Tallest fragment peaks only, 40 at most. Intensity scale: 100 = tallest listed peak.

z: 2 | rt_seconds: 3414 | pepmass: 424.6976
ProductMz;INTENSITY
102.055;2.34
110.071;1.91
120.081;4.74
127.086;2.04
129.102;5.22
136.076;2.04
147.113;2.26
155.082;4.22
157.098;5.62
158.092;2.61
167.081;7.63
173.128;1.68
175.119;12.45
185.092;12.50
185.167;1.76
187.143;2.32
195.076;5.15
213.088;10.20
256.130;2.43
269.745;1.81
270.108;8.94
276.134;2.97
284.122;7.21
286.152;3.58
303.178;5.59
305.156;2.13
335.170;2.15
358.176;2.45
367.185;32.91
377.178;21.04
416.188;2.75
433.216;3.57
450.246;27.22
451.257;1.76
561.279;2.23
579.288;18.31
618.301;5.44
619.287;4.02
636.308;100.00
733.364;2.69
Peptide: [+27.9949]-SPGEFQR
Estimated probability: 85%
PTMs: formylation on the N-terminus
Formula: C36H53N11O13
Theoretical neutral mass: 847.3824 Da
Share of listed intensity explained: 82%
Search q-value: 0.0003
Source protein: Prohibitin-2 (PHB2, P50085)
Stretches of unproven order: none
Peak identities:
* 102.055 = Imm-E
* 120.081 = Imm-F
* 127.086 = int PG-CO
* 155.082 = int PG
* 158.092 = y1-NH3
* 175.119 = y1
* 185.092 = a2
* 195.076 = b2-H2O
* 213.088 = b2
* 270.108 = b3
* 276.134 = int FQ
* 284.122 = int PGE
* 286.152 = y2-NH3
* 303.178 = y2
* 358.176 = y6-H2O++
* 367.185 = y6++
* 416.188 = parent-NH3++
* 433.216 = y3-NH3
* 450.246 = y3
* 561.279 = y4-H2O
* 579.288 = y4
* 618.301 = y5-H2O
* 619.287 = y5-NH3
* 636.308 = y5
* 733.364 = y6

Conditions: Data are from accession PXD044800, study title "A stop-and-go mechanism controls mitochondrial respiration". The sample comes from Saccharomyces cerevisiae. Protease for the digest: trypsin. Measurements were performed with Orbitrap Exploris 480 as the instrument.